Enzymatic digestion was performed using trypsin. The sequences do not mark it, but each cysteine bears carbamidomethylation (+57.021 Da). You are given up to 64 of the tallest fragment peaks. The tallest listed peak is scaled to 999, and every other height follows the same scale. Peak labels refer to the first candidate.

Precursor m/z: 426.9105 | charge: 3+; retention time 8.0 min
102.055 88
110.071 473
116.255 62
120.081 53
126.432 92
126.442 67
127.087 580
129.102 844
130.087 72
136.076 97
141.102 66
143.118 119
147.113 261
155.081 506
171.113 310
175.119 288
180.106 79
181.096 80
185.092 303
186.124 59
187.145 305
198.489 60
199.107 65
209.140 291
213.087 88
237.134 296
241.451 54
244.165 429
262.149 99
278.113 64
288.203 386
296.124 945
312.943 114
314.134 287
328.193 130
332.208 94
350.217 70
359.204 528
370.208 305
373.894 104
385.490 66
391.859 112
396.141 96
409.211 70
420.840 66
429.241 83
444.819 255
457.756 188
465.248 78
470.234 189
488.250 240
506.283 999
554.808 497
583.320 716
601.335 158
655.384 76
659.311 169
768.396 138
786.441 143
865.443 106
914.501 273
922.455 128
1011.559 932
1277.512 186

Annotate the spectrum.
506.283 [y11++], 1011.559 [y11], 129.102 [y1-H2O], 583.320 [y13++], 359.204 [b9-H2O++], 554.808 [y12++], 244.165 [y2], 171.113 [b2], 370.208 [y12+++], 914.501 [y10], 147.113 [y1], 457.756 [y10++], 601.335 [y6], 786.441 [y8], 143.118 [a2], 429.241 [y9++], 130.087 [y1-NH3]

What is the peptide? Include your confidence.
* IGPPGAGKGTQAPK (confidence 0.99)